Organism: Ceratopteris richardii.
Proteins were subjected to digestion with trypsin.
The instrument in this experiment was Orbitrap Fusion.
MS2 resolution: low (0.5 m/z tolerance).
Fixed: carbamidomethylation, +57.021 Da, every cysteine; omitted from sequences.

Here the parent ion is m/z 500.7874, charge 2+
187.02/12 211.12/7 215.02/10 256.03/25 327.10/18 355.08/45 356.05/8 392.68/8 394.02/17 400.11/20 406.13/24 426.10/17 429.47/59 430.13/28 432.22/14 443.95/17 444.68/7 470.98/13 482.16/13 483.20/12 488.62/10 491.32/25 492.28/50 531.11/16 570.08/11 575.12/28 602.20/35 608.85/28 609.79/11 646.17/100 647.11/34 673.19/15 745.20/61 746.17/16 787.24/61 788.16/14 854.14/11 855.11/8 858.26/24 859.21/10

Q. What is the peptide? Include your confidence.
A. AALVADEIAK
Assignment confidence: 99%
Close rivals: none in contention

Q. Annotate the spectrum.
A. 256.03: b3; 327.10: a4; 355.08: b4; 356.05: b4 13C; 426.10: b5; 429.47: y8 2+; 575.12: y5; 646.17: y6; 647.11: y6 13C; 745.20: y7; 746.17: y7 13C; 858.26: y8; 859.21: y8 13C

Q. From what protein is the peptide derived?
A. Pyruvate, phosphate dikinase (KP509_25G071800, A0A8T2RRH3), residues 835 to 844; the same sequence is also encoded elsewhere (other genes: 1).

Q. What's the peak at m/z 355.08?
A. Ion b4 is the peak at m/z 355.08: the first 4 residues (AALV), charge 1+.

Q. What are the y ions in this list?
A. y5, y6, y7 and y8.